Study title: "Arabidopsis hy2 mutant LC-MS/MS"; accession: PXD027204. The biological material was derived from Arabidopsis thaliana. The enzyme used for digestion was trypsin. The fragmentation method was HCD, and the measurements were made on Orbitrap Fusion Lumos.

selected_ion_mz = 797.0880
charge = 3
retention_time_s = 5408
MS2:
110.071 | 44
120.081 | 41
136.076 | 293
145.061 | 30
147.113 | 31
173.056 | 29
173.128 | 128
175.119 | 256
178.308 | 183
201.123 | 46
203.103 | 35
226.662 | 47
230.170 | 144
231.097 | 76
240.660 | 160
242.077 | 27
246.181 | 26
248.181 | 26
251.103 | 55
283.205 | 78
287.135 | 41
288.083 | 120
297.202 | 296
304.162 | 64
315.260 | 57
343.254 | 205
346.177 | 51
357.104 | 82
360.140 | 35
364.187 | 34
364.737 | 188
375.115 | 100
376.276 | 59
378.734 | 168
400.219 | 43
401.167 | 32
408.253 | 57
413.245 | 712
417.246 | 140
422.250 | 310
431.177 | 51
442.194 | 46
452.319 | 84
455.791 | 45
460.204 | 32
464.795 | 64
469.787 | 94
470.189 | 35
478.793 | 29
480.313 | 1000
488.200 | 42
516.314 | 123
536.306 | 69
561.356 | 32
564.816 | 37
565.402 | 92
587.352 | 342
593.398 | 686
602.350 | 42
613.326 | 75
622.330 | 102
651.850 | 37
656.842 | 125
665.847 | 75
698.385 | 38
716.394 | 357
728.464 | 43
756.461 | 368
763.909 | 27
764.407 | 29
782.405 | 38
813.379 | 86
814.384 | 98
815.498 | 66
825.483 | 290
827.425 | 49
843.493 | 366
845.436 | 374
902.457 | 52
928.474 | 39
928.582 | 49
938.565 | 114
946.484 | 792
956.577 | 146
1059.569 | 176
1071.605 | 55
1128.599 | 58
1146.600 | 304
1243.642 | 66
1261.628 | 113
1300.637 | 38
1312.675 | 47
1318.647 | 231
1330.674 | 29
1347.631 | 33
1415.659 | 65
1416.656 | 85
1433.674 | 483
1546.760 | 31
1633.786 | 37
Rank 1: [TMT6plex]-LHLYSIN[Deamidated]GDSLTEEAVLER
Confidence: very strong
Formula: C102[13C]4H170N25[15N]O36; Mass error: +1.9 ppm; Matched intensity: 88%; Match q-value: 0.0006; Residues whose order the peaks leave open: none
Peak annotations:
480.313: b(2)
946.484: y(8)
413.245: b(5)-H2O++
593.398: b(3)
1433.674: y(13)
845.436: y(7)
756.461: b(4)
843.493: b(5)
716.394: y(6)
587.352: y(5)
422.250: b(5)++
1146.600: y(10)
297.202: b(3)++
136.076: Y immonium
825.483: b(5)-H2O
175.119: y(1)
1318.647: y(12)
343.254: b(1)
1059.569: y(9)
378.734: b(4)++
240.660: b(2)++
956.577: b(6)
230.170: whole tag
417.246: y(3)
173.128: internal SI-CO
656.842: b(10)-H2O++
516.314: y(4)
288.083: internal N[Deamidated]GD
938.565: b(6)-H2O
1261.628: y(11)
622.330: b(9)++
375.115: internal N[Deamidated]GDS
469.787: b(6)-H2O++
565.402: a(3)
1416.656: y(13)-NH3
452.319: a(2)
231.097: internal TE
665.847: b(10)++
613.326: b(9)-H2O++
536.306: b(7)++
815.498: a(5)
1243.642: b(9)
1415.659: y(13)-H2O
304.162: y(2)
1128.599: y(10)-H2O
315.260: a(1)
251.103: internal YS
1071.605: b(7)
431.177: internal TEEA
346.177: internal LYS-H2O
928.582: a(6)
827.425: y(7)-H2O
1312.675: b(10)-H2O
201.123: internal SI
110.071: H immonium
400.219: y(3)-NH3
728.464: a(4)
287.135: y(2)-NH3
928.474: y(8)-H2O
1300.637: y(12)-H2O
698.385: y(6)-H2O
1633.786: y(15)
564.816: b(8)++
360.140: internal TEE
203.103: internal TE-CO
364.187: internal LYS
401.167: internal IN[Deamidated]GD
1546.760: y(14)
145.061: internal N[Deamidated]G-CO
764.407: b(12)-H2O++ isotope
173.056: internal N[Deamidated]G
1330.674: b(10)
478.793: b(6)++
763.909: b(12)-H2O++